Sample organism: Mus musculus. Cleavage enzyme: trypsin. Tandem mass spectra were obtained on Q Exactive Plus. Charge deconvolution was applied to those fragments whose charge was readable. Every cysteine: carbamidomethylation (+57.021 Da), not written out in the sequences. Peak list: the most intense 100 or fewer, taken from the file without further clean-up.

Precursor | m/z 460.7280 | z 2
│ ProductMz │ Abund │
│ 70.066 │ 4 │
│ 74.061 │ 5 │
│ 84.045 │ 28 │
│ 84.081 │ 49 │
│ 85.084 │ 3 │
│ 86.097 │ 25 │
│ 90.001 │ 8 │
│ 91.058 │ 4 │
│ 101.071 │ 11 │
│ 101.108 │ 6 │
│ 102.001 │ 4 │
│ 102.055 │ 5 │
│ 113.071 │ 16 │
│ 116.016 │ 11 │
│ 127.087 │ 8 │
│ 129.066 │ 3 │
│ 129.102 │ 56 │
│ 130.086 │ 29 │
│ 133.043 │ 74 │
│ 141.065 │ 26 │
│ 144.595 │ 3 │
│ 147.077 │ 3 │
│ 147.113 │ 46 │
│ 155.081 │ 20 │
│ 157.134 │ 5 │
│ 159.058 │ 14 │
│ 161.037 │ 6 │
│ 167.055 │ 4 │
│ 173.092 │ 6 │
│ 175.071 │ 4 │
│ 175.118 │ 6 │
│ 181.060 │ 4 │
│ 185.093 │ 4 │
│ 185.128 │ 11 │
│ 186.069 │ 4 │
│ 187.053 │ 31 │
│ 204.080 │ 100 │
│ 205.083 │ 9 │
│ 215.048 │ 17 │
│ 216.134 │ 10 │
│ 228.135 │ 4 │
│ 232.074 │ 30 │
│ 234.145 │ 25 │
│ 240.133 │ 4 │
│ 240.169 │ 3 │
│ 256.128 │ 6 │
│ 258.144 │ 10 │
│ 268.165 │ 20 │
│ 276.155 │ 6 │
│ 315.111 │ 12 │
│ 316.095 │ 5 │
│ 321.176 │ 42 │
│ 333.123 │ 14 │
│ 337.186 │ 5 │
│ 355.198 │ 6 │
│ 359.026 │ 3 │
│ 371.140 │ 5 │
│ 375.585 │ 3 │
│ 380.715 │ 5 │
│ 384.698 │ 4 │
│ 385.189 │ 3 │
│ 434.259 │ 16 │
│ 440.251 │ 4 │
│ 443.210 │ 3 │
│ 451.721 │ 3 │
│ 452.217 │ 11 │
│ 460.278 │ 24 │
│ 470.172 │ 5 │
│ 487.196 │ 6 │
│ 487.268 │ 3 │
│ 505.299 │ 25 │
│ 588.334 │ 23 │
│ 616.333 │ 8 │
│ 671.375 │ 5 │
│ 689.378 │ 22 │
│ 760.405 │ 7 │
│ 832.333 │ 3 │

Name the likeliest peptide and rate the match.
CATQALEK
Assignment confidence: very high

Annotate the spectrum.
Imm-T (74.061), Imm-E-18 (84.045), Imm-K-17 (84.081), Imm-K-17 isotope (85.084), Imm-L/I (86.097), Imm-Q (101.071), Imm-K (101.108), Imm-E (102.055), y1-18 (129.102), y1-17 (130.086), a1 (133.043), y1 (147.113), internal AT-18 (155.081), internal AL-28 (157.134), internal AT (173.092), internal AL (185.128), a2 (204.080), a2 isotope (205.083), b2 (232.074), y2-18 (258.144), y2 (276.155), b3-18 (315.111), b3 (333.123), y7^2 (380.715), prec-18^2 (451.721), prec-17^2 (452.217), y5 (588.334), y6-18 (671.375), y6 (689.378)

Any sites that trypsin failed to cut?
No missed sites.